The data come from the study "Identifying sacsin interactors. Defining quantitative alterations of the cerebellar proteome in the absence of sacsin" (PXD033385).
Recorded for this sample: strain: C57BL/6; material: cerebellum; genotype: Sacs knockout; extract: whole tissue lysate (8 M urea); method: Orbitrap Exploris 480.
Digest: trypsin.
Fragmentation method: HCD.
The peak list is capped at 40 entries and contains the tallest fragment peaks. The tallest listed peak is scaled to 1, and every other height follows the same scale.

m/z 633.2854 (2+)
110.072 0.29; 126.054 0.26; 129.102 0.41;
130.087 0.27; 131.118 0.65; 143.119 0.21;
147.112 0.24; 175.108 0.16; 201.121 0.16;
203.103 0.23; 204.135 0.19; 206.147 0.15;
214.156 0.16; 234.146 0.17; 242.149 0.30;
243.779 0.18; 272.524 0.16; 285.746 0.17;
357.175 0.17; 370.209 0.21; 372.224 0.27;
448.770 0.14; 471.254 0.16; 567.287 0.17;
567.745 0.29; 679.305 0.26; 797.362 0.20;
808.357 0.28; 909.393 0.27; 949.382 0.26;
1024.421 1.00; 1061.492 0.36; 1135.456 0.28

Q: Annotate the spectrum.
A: y1 +K at 147.112 | y2 +S at 234.146 | y6 at 679.305 | y8 +TE at 909.393 | y9 +D at 1024.421 | b2 +LQ at 242.149 | b3 +D at 357.175 | y1-H2O at 129.102 | y1-NH3 at 130.087 | y10-NH3 at 1135.456 | a2 at 214.156

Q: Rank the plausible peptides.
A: LQDTENEAMSK
Reliability: 99%
Alternative assignments: none